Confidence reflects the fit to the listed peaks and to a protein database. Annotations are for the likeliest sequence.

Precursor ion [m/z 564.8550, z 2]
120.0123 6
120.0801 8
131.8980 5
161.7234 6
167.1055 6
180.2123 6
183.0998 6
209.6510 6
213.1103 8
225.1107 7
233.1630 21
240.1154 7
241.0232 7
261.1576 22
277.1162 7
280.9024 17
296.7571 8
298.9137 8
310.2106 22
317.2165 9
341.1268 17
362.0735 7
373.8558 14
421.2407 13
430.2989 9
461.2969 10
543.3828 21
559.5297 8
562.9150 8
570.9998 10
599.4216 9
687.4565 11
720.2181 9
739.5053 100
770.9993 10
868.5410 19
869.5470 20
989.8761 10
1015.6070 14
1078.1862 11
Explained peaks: y7 = 739.5053, internal PVL = 310.2106, b2 = 261.1576, a2 = 233.1630, y5 = 543.3828, y8 iso1 = 869.5470, y8 = 868.5410, y9 = 1015.6070, y4 = 430.2989, y3 = 317.2165, F immonium = 120.0801, internal FE = 277.1162
Proposed peptides:
* IFEPVLLLGK - 99%
Modifications: none
Mass error: +0.0 ppm
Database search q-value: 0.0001
Precursor neutral mass: 1127.695 Da
Stretches of unproven order: P4-V5, L8-K10

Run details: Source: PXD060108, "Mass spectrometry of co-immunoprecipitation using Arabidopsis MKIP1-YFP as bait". The analysed material came from Arabidopsis thaliana. Conditions of this sample: strain: Col-0; extract: anti-YFP co-immunoprecipitate. Peptides were produced with trypsin as the protease. Instrument used: Q Exactive. These are deconvoluted peaks, so an ion of higher charge, the precursor included, can appear at its 1+ m/z.